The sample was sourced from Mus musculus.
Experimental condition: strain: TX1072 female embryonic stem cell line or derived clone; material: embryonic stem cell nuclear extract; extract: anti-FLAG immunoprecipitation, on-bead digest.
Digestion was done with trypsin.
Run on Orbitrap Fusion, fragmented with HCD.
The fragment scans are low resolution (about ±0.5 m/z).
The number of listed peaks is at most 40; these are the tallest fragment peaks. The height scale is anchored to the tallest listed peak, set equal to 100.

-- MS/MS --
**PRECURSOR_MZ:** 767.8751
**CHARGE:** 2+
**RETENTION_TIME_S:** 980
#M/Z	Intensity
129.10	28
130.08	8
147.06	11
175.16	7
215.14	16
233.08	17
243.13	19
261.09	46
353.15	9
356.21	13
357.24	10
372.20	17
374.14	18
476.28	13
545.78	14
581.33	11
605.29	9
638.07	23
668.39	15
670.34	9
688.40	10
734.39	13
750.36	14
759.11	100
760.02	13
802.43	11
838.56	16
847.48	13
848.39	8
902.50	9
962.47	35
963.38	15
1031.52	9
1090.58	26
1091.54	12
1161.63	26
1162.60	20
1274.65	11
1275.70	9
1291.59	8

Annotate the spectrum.
147.06 (y(1) +K), 476.28 (y(5)), 605.29 (y(6) +E), 734.39 (y(7) +E), 847.48 (y(8) +L), 962.47 (y(9) +D), 1090.58 (y(10) +K), 545.78 (y(10)²⁺), 1161.63 (y(11) +A), 581.33 (y(11)²⁺), 374.14 (b(3) +EML), 688.40 (b(6) +AKD), 129.10 (y(1)-H2O), 372.20 (y(4)-NH3), 356.21 (b(3)-H2O), 670.34 (b(6)-H2O), 233.08 (a(2)), 902.50 (a(8)), 1031.52 (a(9)), 243.13 (b(2)-H2O or y(3)-H2O), 261.09 (b(2) or y(3)), 638.07 (y(12)²⁺ or b(11)²⁺), 1274.65 (y(12) or b(11)), 759.11 (precursor-H2O²⁺), 848.39 (y(8) M+1), 963.38 (y(9) M+1), 1091.54 (y(10) M+1), 1162.60 (y(11) M+1)

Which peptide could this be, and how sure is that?
EMLAKDLEESQGGK [99%]

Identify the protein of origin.
Kazrin (Kazn, Q69ZS8), residues 102 to 115.

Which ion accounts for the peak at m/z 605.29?
That peak, m/z 605.29, is y(6): the last 6 residues (ESQGGK), charge 1+.

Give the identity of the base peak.
What appears at m/z 759.11 is precursor-H2O²⁺, namely the whole peptide after loss of water.